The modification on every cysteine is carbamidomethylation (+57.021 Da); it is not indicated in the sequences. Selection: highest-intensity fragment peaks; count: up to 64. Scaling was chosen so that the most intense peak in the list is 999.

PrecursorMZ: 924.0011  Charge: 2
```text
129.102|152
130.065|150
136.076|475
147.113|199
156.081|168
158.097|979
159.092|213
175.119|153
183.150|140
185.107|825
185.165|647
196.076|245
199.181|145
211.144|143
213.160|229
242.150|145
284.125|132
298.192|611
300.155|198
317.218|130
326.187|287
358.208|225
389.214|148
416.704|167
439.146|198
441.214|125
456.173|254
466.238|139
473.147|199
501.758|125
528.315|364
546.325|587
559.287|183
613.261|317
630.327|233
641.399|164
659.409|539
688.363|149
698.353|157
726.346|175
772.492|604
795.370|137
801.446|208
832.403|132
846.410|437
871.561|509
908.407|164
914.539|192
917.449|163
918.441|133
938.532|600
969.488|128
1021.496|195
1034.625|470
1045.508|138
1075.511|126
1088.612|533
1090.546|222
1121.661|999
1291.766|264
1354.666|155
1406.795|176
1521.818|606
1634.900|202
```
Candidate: (+26)-WLDDGLSYVIIGTAAVK (75%) or other (25%)
Ion assignments:
1121.661  y11
185.107  a1
185.165  internal-VI-CO
298.192  a2
1521.818  y15
772.492  y8
546.325  y6
659.409  y7
871.561  y9
136.076  immonium Y
1034.625  y10
528.315  y6-H2O
613.261  b5
326.187  b2
1291.766  y13
213.160  internal-VI
159.092  immonium W
1634.900  y16
147.113  y1
1406.795  y14
726.346  b6
641.399  y7-H2O
698.353  a6
129.102  y1-H2O
242.150  internal-AAV
795.370  b7-H2O
317.218  y3
1075.511  b9
441.214  b3

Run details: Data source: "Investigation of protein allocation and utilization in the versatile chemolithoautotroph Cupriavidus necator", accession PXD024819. The sample was taken from Cupriavidus necator H16. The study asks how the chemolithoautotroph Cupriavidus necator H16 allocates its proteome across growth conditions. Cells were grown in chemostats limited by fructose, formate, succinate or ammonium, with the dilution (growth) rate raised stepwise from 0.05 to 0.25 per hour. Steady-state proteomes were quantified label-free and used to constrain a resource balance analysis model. Conditions of this sample: strain: H16 (DSM 428); genome: GCA_000009285.2; material: whole cells; setting: chemostat steady state; medium: minimal medium, ammonium limitation (fructose carbon source); dilution rate: 0.25 per hour. Protein digestion was performed with trypsin. Fragmentation: HCD; instrument: Q Exactive HF.